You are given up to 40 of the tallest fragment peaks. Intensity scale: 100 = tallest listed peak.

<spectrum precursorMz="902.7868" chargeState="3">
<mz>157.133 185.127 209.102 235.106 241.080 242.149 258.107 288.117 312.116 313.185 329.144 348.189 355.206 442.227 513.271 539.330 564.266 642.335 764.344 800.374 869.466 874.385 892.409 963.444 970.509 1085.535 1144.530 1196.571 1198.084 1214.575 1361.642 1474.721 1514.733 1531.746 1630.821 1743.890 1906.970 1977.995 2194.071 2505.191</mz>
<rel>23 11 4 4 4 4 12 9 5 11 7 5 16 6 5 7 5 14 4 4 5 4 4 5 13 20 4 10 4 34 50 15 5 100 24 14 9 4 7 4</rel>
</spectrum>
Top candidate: ALQEASEAYLVGLFEDTNLCAIHAK (0.99)
Elemental formula: C120H188N30O39S
Error: +0.6 ppm
Bonds covered: 18 of 24
Cleavage: one end was not made by the enzyme
Stretches of unproven order: A1-L2, S6-E7, N18-L19, A21-I22, H23-K25
Identified fragments:
1531.75 → y14
1361.64 → y12
1214.58 → y11
1630.82 → y15
157.13 → a2
1085.54 → y10
355.21 → y3
1474.72 → y13
642.34 → y6
1743.89 → y16
970.51 → y9
258.11 → internal QE
185.13 → b2
313.19 → b3
1196.57 → y11-H2O
288.12 → internal EAS
1906.97 → y17
329.14 → internal QEA
539.33 → y5
2194.07 → y20
442.23 → b4
963.44 → b9
869.47 → y8
348.19 → internal AYL
1514.73 → y14-NH3
209.10 → internal HA
2505.19 → y23-NH3
1978.00 → y18
242.15 → internal LQ
800.37 → b8
235.11 → internal AY

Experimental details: The sample material stems from Homo sapiens. Conditions of this sample: strain: HCT116; material: cells; treatment: doxorubicin and biotin; dose: doxorubicin 1 µM; biotin 50 µM; time: 24 h; medium: McCoy's 5A with dialyzed FBS; extract: streptavidin enrichment of biotinylated proteins. The digest was prepared with trypsin. Spectra from Q Exactive. Where isotope peaks gave a fragment's charge, it was converted to its singly charged m/z.